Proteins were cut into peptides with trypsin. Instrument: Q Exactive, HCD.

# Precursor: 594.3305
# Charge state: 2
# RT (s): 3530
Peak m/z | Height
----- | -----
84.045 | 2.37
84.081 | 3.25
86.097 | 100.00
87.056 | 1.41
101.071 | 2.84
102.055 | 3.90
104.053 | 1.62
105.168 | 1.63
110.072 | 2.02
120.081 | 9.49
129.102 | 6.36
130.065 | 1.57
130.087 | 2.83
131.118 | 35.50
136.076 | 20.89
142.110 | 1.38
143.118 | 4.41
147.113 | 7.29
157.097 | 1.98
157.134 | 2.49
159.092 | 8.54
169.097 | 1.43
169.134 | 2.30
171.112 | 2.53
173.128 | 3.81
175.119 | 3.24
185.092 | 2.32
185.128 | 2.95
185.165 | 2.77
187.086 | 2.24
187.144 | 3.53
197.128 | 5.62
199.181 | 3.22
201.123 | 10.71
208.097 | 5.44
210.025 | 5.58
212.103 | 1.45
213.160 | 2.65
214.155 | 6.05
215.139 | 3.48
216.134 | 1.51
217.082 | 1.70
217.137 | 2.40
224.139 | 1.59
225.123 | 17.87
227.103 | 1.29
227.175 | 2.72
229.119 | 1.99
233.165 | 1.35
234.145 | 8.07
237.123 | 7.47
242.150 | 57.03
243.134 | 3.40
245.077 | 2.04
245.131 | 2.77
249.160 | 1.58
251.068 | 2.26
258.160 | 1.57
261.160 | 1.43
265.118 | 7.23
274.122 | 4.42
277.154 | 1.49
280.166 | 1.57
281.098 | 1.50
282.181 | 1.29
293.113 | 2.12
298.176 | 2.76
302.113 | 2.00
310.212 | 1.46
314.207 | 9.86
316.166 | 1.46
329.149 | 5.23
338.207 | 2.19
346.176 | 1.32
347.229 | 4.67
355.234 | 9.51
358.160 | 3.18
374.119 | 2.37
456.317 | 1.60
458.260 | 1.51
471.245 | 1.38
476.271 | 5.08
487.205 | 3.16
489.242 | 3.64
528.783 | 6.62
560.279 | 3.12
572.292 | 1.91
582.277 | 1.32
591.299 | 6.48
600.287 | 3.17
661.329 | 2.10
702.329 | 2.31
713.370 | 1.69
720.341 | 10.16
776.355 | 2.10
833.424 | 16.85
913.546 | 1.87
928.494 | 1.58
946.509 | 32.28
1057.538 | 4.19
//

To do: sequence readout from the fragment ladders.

The uncharged mass of the precursor at m/z 594.3305 (2+) is 1186.646 Da.

y ladder, starting at 19.018 for water plus a proton, read from the C-terminus:
y1 147.113: +128.095 = K
y2 234.145: +87.032 = S
y3 347.229: +113.084 = L/I
y4 476.271: +129.042 = E
y5 591.299: +115.028 = D
y6 720.341: +129.042 = E
y7 833.424: +113.083 = L/I
y8 946.509: +113.085 = L/I
Final y -> MH+: 241.14 = a gap that fits L/I + Q (order open)

Take a proton (1.007) as the start and read the b series from the N-terminus:
b2 242.150: +241.143 = a gap that fits L/I + Q (order open)
b3 355.234: +113.084 = L/I

The steps fix (241.143 Da)LLEDELSK, where a mass stands for residues that they leave open. Mass does not tell L from I, so L stands for either.

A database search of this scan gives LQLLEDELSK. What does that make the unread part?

LQ weighs 241.143, for the gap of 241.143.
Peptide mass: 1186.645 Da (calculated).

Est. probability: 99%
Annotation:
147.113,y1
234.145,y2
347.229,y3
476.271,y4
591.299,y5
720.341,y6
833.424,y7
946.509,y8
242.150,b2
355.234,b3
129.102,y1-H2O
130.087,y1-NH3
216.134,y2-H2O
458.260,y4-H2O
702.329,y6-H2O
928.494,y8-H2O
1057.538,y9-NH3
528.783,y9-H2O++
224.139,b2-H2O
225.123,b2-NH3
338.207,b3-NH3
214.155,a2
173.128,LS-CO internal
199.181,LL-CO internal
201.123,LS internal
215.139,LE-CO internal
217.082,ED-CO internal
227.175,LL internal
243.134,LE internal
245.077,ED internal
358.160,LED internal
374.119,EDE internal
471.245,LLED internal
487.205,LEDE internal
84.045,imm(E-H2O)
84.081,imm(K-NH3)
86.097,imm(L/I)
101.071,imm(Q)
102.055,imm(E)